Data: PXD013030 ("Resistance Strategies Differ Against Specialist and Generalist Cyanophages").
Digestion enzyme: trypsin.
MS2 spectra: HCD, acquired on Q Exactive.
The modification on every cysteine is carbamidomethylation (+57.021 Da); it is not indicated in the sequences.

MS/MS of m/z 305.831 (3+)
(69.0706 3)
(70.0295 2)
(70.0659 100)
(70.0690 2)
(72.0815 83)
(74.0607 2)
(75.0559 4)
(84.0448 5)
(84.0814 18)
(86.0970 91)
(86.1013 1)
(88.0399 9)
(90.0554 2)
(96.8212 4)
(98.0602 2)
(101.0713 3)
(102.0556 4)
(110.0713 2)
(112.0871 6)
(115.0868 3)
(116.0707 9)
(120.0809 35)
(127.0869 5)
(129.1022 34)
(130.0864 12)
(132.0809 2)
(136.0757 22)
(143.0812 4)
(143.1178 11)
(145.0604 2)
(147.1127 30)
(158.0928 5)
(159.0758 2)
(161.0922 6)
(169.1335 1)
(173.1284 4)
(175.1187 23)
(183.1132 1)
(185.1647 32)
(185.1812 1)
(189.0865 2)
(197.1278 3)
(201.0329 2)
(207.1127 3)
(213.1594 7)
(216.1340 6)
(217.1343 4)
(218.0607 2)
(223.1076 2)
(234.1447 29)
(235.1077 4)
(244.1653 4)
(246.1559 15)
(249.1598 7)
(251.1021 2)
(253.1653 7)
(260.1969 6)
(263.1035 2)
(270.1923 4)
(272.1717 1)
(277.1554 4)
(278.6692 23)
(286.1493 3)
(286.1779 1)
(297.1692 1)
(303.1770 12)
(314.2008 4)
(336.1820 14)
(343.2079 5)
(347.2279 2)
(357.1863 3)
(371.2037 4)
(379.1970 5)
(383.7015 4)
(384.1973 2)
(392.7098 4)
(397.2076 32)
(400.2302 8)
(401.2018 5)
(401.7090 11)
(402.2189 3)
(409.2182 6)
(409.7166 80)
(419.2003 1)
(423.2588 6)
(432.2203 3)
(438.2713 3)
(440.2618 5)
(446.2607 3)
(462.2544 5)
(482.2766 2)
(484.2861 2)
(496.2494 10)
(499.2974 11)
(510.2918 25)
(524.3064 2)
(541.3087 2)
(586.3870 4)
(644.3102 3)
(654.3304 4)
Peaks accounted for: 175.12 y1, 303.18 y2, 400.23 y3, 278.67 y4++, 336.18 y5++, 409.72 y6++, 158.09 y1-NH3, 286.15 y2-NH3, 654.33 y5-NH3, 401.20 y6-NH3++, 217.13 a2, 419.20 int(FDR), 70.07 immonium P, 84.04 immonium Q-NH3, 88.04 immonium D, 101.07 immonium Q, 112.09 immonium R-NH3, 120.08 immonium F
Rank 1: PFDRPQR
Confidence: 99%
Next best: none
Chemical formula: C40H62N14O11; Matched intensity: 33%; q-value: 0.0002; Neutral mass: 914.471 Da